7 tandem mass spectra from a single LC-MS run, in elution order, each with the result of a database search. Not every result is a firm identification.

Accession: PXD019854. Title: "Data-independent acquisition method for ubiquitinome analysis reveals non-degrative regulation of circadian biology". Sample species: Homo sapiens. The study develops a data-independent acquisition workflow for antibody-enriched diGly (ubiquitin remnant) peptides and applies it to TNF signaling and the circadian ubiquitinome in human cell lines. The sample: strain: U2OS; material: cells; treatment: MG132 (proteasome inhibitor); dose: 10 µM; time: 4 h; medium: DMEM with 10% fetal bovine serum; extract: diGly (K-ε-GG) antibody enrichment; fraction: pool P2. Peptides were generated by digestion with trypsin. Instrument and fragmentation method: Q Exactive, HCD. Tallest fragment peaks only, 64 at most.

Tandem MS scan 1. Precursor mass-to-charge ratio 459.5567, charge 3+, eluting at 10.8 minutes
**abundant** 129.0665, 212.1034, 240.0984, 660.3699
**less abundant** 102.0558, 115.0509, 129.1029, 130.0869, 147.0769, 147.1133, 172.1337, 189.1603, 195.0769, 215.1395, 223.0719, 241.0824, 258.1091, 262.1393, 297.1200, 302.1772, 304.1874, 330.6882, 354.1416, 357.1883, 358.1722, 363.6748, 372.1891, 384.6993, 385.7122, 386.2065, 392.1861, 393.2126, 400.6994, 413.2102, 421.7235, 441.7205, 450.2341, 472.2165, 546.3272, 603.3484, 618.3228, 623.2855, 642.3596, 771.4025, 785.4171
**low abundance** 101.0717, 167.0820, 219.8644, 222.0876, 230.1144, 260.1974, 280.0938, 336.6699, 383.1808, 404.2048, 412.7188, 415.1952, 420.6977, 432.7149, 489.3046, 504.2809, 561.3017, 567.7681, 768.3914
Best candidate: IEDEKK[+114.0429]DEEK, probability 30%; else IEDEK[+114.0429]KDEEK, probability 25%
The site of the modification is ambiguous.
Observed mass: 1375.648 Da
Peaks accounted for (best match):
* 102.0558 = Imm-E
* 129.1029 = y1-H2O
* 130.0869 = y1-NH3
* 147.1133 = y1
* 215.1395 = a2
* 567.7681 = y8(2+)
* 623.2855 = y9-H2O(2+)

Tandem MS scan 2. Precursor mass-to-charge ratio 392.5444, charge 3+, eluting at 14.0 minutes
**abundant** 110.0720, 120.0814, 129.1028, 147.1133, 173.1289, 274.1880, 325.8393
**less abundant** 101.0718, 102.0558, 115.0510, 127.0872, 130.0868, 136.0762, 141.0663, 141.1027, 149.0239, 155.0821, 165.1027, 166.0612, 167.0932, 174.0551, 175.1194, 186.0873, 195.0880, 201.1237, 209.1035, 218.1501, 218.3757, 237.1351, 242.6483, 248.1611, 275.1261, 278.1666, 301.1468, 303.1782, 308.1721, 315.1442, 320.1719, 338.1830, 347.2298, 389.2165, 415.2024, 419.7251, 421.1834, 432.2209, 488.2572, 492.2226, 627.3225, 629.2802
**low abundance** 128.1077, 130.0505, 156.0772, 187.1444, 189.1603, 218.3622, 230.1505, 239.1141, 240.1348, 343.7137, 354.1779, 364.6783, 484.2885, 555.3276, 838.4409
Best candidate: TVHGPEAHVTK, probability 99%
Species: Homo sapiens
Observed mass: 1174.611 Da
Peaks accounted for:
* 102.0558 = Imm-E
* 110.0720 = Imm-H
* 129.1028 = y1-H2O
* 130.0868 = y1-NH3
* 147.1133 = y1
* 173.1289 = a2
* 201.1237 = b2
* 230.1505 = y2-H2O
* 242.6483 = y4(2+)
* 248.1611 = y2
* 278.1666 = y5(2+)
* 308.1721 = internal AHV
* 320.1719 = b3-H2O
* 325.8393 = y9(3+)
* 338.1830 = b3
* 347.2298 = y3
* 415.2024 = b8(2+)
* 419.7251 = y8(2+)
* 421.1834 = internal HGPE
* 484.2885 = y4
* 488.2572 = y9(2+)
* 555.3276 = y5
* 838.4409 = y8

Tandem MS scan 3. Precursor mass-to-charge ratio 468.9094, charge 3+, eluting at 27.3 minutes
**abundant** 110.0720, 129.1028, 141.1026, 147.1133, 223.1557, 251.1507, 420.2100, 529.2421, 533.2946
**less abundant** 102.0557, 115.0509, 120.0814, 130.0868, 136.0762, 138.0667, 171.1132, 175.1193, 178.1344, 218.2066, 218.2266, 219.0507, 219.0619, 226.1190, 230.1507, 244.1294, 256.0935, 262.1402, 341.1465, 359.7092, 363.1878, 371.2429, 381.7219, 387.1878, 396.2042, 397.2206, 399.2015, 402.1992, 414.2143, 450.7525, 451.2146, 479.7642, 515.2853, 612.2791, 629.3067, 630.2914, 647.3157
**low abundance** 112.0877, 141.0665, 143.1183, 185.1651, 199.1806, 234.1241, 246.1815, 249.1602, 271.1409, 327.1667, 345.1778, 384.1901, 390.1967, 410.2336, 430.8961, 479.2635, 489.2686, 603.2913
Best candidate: HIYDTK[+114.0429]LGTDK, probability 99%
Species: Homo sapiens
Observed mass: 1403.706 Da
Peaks accounted for:
* 110.0720 = Imm-H
* 129.1028 = y1-H2O
* 130.0868 = y1-NH3
* 136.0762 = Imm-Y
* 143.1183 = internal LG-CO
* 147.1133 = y1
* 171.1132 = internal LG
* 223.1557 = a2
* 244.1294 = y2-H2O
* 251.1507 = b2
* 262.1402 = y2
* 345.1778 = y3-H2O
* 363.1878 = y3
* 387.1878 = internal LGTD
* 396.2042 = b3-H2O
* 402.1992 = y4-H2O
* 414.2143 = b3
* 420.2100 = y4
* 515.2853 = y5-H2O
* 529.2421 = b4
* 533.2946 = y5
* 612.2791 = b5-H2O
* 630.2914 = b5

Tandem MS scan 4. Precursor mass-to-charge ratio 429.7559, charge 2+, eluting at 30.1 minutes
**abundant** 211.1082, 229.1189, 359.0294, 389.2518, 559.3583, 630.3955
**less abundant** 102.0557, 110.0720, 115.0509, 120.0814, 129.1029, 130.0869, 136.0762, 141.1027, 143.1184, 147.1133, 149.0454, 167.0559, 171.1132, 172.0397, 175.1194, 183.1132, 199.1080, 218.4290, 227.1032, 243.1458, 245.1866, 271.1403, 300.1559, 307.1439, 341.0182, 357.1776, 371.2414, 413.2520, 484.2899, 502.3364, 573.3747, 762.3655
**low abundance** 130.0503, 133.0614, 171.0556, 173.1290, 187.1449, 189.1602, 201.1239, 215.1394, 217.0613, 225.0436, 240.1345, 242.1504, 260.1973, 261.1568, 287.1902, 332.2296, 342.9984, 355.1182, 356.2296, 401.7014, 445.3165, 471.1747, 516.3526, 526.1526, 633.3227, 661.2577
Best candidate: [+42.0106]-SVAGLK[+114.0429]K, probability 99%
Observed mass: 857.497 Da
Peaks accounted for:
* 102.0557 = a1
* 129.1029 = y1-H2O
* 130.0503 = b1
* 130.0869 = y1-NH3
* 143.1184 = internal VA-CO
* 147.1133 = y1
* 171.1132 = internal VA
* 201.1239 = a2
* 211.1082 = b2-H2O
* 229.1189 = b2
* 242.1504 = internal AGL
* 300.1559 = b3
* 356.2296 = internal LK[+114.0429]
* 357.1776 = b4
* 371.2414 = y2-H2O
* 389.2518 = y2
* 413.2520 = internal GLK[+114.0429]
* 484.2899 = internal AGLK[+114.0429]
* 502.3364 = y3
* 559.3583 = y4
* 630.3955 = y5

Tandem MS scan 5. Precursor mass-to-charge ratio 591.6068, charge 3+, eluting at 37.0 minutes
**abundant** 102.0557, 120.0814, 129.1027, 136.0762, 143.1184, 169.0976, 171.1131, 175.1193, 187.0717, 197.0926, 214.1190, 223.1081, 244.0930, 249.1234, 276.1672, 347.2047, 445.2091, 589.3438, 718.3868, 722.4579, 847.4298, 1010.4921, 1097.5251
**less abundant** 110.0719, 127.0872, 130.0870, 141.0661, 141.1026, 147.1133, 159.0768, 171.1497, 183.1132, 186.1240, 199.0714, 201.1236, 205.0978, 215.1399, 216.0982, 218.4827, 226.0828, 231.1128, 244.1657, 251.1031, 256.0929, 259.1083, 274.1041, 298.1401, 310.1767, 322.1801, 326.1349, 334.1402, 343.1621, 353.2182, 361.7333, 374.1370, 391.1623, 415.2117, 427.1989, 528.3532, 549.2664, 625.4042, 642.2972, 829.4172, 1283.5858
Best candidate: VNEFGESYEEK[+114.0429]ATR, probability 99%
Species: Homo sapiens
Observed mass: 1771.799 Da
Peaks accounted for:
* 102.0557 = Imm-E
* 120.0814 = Imm-F
* 136.0762 = Imm-Y
* 159.0768 = internal GE-CO
* 175.1193 = y1
* 186.1240 = a2
* 187.0717 = internal GE
* 197.0926 = b2-NH3
* 205.0978 = internal FG
* 214.1190 = b2
* 216.0982 = internal NE-CO
* 223.1081 = internal SY-CO
* 226.0828 = internal NE-H2O
* 244.0930 = internal NE
* 251.1031 = internal SY
* 256.0929 = internal GES-H2O
* 274.1041 = internal GES
* 276.1672 = y2
* 326.1349 = b3-NH3
* 334.1402 = internal EFG
* 343.1621 = b3
* 347.2047 = y3
* 391.1623 = internal NEF
* 415.2117 = y6-H2O(2+)
* 549.2664 = y8(2+)
* 589.3438 = y4
* 642.2972 = y10(2+)
* 718.3868 = y5
* 829.4172 = y6-H2O
* 847.4298 = y6
* 1010.4921 = y7
* 1097.5251 = y8
* 1283.5858 = y10

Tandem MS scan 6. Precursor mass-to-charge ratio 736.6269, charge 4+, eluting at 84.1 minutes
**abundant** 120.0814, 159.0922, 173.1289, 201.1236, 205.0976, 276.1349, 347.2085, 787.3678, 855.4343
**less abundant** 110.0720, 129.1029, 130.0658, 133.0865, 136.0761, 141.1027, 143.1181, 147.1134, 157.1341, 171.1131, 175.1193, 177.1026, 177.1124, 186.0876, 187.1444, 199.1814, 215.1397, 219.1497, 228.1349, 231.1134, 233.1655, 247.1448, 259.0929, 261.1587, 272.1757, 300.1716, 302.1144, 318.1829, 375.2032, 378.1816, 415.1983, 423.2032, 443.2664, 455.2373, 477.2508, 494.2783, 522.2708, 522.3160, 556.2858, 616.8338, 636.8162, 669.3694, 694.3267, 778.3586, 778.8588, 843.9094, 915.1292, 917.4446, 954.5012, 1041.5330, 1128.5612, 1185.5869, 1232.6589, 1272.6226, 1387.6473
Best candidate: SLEELNLSHNNLM[+15.9949]SLPHDLFTPLHR, probability 60%
Observed mass: 2942.478 Da
Peaks accounted for:
* 110.0720 = Imm-H
* 120.0814 = Imm-F
* 173.1289 = a2
* 175.1193 = y1
* 201.1236 = b2
* 522.3160 = y4
* 616.8338 = y10(2+)
* 915.1292 = y23(3+)
* 1232.6589 = y10
Probable second peptide in the scan: FGAVFLWDSGSSVGEITGHNK, 3+, precursor 736.70. Ions: y1 147.1134, b2 205.0976, y2 261.1587, b3 276.1349, b4 375.2032, y4 455.2373, b5 522.2708, y5 556.2858, y6 669.3694, y8 855.4343, y9 954.5012, y10 1041.5330, y11 1128.5612, y12 1185.5869, y13 1272.6226, y14 1387.6473

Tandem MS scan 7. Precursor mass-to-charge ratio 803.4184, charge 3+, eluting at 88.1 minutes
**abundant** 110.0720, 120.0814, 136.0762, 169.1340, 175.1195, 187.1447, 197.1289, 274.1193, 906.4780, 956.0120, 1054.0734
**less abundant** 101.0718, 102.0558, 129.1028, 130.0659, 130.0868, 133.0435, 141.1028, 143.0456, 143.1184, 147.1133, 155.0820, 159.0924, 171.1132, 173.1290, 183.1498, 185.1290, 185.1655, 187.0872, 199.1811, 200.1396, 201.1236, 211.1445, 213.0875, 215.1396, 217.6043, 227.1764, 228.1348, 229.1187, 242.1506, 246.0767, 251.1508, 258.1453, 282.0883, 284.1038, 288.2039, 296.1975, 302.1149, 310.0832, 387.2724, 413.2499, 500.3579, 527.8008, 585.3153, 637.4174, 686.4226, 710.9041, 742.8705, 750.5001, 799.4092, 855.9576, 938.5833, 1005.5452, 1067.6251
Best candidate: DWPVVTLIAEDDRHYNIPVR, probability 99%
Species: Homo sapiens
Observed mass: 2407.233 Da
Peaks accounted for:
* 102.0558 = Imm-E
* 110.0720 = Imm-H
* 136.0762 = Imm-Y
* 159.0924 = Imm-W
* 175.1195 = y1
* 274.1193 = a2
* 284.1038 = b2-H2O
* 296.1975 = internal PVV
* 302.1149 = b2
* 527.8008 = y8(2+)
* 585.3153 = y9(2+)
* 742.8705 = y12(2+)
* 799.4092 = y13(2+)
* 855.9576 = y14(2+)
* 906.4780 = y15(2+)
* 956.0120 = y16(2+)
* 1005.5452 = y17(2+)
* 1054.0734 = y18(2+)